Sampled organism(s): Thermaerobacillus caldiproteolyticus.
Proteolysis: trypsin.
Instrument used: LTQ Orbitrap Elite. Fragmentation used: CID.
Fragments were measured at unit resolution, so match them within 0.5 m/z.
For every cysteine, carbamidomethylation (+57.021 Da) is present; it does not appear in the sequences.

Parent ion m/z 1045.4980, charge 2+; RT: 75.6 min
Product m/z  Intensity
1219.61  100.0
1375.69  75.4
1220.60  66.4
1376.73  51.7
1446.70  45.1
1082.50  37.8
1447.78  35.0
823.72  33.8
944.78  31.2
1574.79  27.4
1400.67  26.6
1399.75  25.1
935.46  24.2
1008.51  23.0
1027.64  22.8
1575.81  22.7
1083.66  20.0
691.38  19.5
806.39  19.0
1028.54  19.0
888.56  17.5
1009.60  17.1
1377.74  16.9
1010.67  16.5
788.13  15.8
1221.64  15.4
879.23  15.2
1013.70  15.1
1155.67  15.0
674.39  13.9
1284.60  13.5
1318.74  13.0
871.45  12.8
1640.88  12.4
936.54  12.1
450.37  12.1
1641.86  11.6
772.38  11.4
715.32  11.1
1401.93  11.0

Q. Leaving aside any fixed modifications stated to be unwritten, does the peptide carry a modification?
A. No, none to report.

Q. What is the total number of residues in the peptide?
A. Residues: 20.

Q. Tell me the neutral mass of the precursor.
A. The neutral mass is 2088.981 Da, from (m/z − 1.00728) × 2.

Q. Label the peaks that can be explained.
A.
- 450.37: y(4)
- 691.38: y(6)
- 806.39: y(7)
- 935.46: y(8)
- 1082.50: y(9)
- 1219.61: y(10)
- 1318.74: y(11)
- 1375.69: y(12)
- 1446.70: y(13)
- 1574.79: y(15)
- 788.13: y(15)(2+)
- 823.72: y(16)(2+)
- 944.78: y(18)(2+)
- 715.32: b(8)
- 772.38: b(9)
- 871.45: b(10)
- 1008.51: b(11)
- 1155.67: b(12)
- 1284.60: b(13)
- 1399.75: b(14)
- 1640.88: b(16)
- 674.39: y(6)-NH3
- 936.54: y(8) iso1
- 1009.60: b(11) iso1
- 1083.66: y(9) iso1
- 1220.60: y(10) iso1
- 1376.73: y(12) iso1
- 1400.67: b(14) iso1
- 1447.78: y(13) iso1
- 1575.81: y(15) iso1
- 1641.86: b(16) iso1

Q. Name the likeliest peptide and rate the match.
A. AMIEAGAAGVHFEDQLSSEK, 99%

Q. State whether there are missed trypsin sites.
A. None.

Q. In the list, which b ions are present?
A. b8, b9, b10, b11, b12, b13, b14 and b16.